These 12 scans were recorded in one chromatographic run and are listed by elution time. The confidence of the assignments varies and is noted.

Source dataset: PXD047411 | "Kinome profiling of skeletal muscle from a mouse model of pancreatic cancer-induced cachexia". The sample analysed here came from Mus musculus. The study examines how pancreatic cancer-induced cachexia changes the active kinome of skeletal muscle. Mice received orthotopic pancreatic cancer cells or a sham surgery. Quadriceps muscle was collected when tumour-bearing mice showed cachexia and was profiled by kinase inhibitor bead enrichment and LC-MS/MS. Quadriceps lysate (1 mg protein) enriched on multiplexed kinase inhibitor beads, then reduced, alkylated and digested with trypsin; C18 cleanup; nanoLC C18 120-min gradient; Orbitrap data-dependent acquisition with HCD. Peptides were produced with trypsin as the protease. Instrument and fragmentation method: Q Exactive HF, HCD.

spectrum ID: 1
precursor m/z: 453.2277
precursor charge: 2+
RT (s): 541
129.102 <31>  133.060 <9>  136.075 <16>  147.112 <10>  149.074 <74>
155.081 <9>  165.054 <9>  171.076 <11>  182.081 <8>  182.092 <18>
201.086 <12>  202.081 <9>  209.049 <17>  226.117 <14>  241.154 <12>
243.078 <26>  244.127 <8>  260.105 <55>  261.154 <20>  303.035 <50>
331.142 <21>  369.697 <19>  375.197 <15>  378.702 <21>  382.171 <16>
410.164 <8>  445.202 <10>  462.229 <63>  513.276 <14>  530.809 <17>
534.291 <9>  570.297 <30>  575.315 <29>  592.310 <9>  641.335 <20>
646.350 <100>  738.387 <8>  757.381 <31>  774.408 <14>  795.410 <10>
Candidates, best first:
  MQAISNNK (99%)
Annotation: y(1)-H2O 129.102, y(1) 147.112, int(SN) 202.081, b(2)-NH3 243.078, y(2)-NH3 244.127, b(2) 260.105, y(2) 261.154, b(3) 331.142, y(3) 375.197, y(7)-H2O^2 378.702, y(4)-NH3 445.202, y(4) 462.229, y(5) 575.315, y(6) 646.350, y(7)-NH3 757.381, y(7) 774.408

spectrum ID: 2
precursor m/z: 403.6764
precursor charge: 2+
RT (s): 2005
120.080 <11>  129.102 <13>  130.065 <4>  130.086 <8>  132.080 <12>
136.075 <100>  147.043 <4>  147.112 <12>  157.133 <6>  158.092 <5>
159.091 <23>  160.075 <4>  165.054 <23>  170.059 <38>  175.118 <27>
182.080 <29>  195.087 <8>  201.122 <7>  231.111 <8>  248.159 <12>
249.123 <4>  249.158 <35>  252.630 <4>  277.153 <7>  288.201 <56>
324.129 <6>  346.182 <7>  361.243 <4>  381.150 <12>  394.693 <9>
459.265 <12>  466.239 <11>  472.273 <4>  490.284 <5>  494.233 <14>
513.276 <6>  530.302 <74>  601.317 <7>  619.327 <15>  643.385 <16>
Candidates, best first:
  GHEGIMY (75%)
Annotation: immonium Y 136.075, y(1) 182.080, b(2) 195.087, b(3) 324.129, b(4) 381.150, a(5) 466.239, b(5) 494.233

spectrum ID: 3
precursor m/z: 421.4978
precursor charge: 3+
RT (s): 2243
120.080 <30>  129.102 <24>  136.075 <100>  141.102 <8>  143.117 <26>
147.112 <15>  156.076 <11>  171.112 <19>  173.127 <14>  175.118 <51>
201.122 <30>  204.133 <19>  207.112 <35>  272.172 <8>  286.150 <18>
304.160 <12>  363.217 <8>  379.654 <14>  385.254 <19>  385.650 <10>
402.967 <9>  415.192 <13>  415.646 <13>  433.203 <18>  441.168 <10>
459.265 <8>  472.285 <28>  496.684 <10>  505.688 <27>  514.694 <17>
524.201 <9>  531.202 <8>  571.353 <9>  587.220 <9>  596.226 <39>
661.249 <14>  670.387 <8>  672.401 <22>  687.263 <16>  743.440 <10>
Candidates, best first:
  AYEEIADEER + a calcium ion in place of two protons (+37.947 Da) (site open) (90%)
Annotation: immonium Y 136.075, y(1) 175.118, a(2) 207.112, y(2)-H2O 286.150, y(2) 304.160, y(6)^2 385.650, y(3)-H2O 415.192, y(3) 433.203, y(7)-H2O^2 441.168, y(8)-H2O^2 505.688, y(8)^2 514.694, y(9)-H2O^2 587.220, y(9)^2 596.226

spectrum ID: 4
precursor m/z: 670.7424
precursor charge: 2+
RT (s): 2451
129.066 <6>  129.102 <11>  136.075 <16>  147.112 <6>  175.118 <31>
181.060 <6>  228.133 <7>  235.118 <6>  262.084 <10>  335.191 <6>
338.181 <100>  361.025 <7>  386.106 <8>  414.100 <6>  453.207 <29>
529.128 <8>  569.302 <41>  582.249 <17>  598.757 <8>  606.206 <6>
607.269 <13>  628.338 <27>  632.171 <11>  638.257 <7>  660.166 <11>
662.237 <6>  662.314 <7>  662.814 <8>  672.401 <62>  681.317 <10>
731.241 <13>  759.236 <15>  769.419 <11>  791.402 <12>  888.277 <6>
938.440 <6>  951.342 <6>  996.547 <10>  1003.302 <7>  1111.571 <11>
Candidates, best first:
  NM(ox)QDMVEDYR with an aluminium ion in place of three protons (+23.958 Da); the site is not settled (90%)
Annotation: immonium Y 136.075, y(1) 175.118, b(2) 262.084, y(2) 338.181, y(3) 453.207, b(4) 529.128, y(4) 582.249, a(5) 632.171, b(5) 660.166, y(5) 681.317, a(6) 731.241, b(6) 759.236, b(7) 888.277, y(7) 951.342, b(8) 1003.302

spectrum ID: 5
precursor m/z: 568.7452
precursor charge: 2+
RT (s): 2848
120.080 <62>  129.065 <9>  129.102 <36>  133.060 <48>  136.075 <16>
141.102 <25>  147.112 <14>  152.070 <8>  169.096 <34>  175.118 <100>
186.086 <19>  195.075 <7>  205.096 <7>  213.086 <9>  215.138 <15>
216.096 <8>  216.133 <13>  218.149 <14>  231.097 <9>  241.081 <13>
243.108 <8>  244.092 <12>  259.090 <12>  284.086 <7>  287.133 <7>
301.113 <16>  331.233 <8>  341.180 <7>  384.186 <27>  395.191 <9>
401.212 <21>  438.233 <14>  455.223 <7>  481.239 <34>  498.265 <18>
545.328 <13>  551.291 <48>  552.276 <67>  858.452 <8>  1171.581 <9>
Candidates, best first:
  EEMSQLTGQN (60%)
Annotation: y(1) 133.060, a(2) 231.097, b(2)-H2O 241.081, y(2)-H2O 243.108, y(2)-NH3 244.092, b(2) 259.090, y(3)-NH3 301.113

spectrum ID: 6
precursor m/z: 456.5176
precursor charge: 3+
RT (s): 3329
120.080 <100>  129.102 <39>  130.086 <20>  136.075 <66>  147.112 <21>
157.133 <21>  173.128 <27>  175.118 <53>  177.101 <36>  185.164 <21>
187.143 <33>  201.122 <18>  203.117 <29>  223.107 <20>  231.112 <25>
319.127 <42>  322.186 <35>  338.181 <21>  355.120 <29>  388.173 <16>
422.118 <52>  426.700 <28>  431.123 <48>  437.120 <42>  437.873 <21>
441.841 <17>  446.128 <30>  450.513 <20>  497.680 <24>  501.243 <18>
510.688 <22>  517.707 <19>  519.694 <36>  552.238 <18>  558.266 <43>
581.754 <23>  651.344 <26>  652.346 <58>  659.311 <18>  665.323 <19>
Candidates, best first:
  DTLPEDTGYYR + a calcium ion in place of two protons (+37.947 Da) (site open) (90%)
Annotation: immonium Y 136.075, y(1) 175.118, y(2) 338.181, parent-H2O^3 450.513, y(3) 501.243, y(8)-H2O^2 510.688, y(8)^2 519.694, y(4) 558.266, y(5) 659.311

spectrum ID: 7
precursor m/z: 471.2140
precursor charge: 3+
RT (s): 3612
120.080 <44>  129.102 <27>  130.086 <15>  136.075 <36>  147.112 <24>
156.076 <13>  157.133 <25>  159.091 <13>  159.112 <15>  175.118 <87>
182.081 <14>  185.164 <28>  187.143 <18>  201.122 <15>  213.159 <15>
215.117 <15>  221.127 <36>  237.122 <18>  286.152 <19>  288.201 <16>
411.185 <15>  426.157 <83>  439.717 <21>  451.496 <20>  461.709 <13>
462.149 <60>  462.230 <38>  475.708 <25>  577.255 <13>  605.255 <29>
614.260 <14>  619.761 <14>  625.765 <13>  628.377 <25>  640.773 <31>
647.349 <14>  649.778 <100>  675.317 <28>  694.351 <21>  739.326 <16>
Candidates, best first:
  IAEQELLDASER with a calcium ion in place of two protons (+37.947 Da); the site is not settled (40%)
Annotation: a(2) 157.133, y(1) 175.118, y(2)-H2O 286.152, y(4) 462.230, y(5) 577.255, y(10)-H2O^2 605.255, y(10)^2 614.260, y(11)-H2O^2 640.773, y(11)^2 649.778

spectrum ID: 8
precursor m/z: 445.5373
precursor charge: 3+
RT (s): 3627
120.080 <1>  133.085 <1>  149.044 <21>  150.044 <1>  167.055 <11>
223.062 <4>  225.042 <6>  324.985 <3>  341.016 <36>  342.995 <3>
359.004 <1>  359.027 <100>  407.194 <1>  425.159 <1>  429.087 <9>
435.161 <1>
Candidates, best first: no confident match

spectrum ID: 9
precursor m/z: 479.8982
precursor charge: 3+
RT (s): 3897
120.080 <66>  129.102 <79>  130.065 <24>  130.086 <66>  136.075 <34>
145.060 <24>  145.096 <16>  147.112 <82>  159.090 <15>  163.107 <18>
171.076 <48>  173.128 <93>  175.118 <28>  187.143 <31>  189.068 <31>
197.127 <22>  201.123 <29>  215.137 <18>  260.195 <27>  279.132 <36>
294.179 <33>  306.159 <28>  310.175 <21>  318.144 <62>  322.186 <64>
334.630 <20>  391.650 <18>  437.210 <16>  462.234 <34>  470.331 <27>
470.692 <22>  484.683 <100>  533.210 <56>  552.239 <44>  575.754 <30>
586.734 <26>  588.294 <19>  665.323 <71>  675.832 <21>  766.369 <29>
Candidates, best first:
  SGSLAVDNADPILK, carrying a calcium ion in place of two protons (+37.947 Da) at an undetermined site (40%)
Annotation: y(1)-H2O 129.102, y(1)-NH3 130.086, b(2) 145.060, y(1) 147.112, y(3)^2 187.143, y(2) 260.195, y(4) 470.331, y(13)^2 675.832

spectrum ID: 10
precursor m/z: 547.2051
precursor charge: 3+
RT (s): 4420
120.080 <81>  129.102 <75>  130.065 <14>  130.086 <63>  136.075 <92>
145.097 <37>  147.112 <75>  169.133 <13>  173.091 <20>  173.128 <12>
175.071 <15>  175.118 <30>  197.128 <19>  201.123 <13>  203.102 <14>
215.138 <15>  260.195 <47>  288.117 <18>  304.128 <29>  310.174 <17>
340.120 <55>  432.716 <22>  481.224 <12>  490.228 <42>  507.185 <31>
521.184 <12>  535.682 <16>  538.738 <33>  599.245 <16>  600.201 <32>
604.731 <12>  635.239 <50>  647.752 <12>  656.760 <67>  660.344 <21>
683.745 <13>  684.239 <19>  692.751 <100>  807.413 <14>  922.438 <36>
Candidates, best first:
  NNVTPDMMEEMYK with a calcium ion in place of two protons (+37.947 Da); the site is not settled (25%)
Annotation: y(1)-H2O 129.102, y(1)-NH3 130.086, immonium Y 136.075, y(1) 147.112, y(2) 310.174

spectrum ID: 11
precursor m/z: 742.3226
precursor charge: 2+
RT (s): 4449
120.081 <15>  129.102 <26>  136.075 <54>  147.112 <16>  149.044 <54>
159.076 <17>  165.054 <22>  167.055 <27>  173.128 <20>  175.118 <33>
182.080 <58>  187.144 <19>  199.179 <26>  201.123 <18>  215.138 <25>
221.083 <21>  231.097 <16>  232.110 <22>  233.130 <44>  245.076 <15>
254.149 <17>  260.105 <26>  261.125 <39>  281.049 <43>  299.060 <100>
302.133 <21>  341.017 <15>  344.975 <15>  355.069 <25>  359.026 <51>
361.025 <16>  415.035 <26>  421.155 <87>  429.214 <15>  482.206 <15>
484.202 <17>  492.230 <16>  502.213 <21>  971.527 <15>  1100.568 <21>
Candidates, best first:
  TEAAEIVEGEDSAY (80%)
Annotation: immonium Y 136.075, y(1) 182.080, b(2) 231.097, b(3) 302.133, b(5)-H2O 484.202, b(5) 502.213

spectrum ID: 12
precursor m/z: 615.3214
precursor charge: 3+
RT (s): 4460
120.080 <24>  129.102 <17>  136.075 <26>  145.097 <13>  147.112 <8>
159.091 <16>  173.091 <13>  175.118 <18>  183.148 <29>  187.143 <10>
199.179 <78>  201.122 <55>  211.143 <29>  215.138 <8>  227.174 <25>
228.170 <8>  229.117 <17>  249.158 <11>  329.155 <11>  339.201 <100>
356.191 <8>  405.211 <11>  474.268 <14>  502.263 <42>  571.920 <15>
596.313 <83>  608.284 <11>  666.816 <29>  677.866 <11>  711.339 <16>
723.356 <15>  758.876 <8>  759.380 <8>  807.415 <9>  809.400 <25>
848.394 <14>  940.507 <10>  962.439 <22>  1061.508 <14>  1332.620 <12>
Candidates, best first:
  LITAIGDVVNHDPAVGD(-h2o)R (85%)
Annotation: int(TA-CO) 145.097, int(TA) 173.091, y(1) 175.118, int(IT-CO) 187.143, a(2) 199.179, int(IT) 215.138, b(2) 227.174, y(3) 329.155, y(6) 596.313, y(13)^2 666.816, y(7) 711.339, y(14)^2 723.356, y(15)^2 758.876, y(15)^2 iso1 759.380, y(16)^2 809.400, y(8) 848.394, y(9) 962.439, y(10) 1061.508, y(13) 1332.620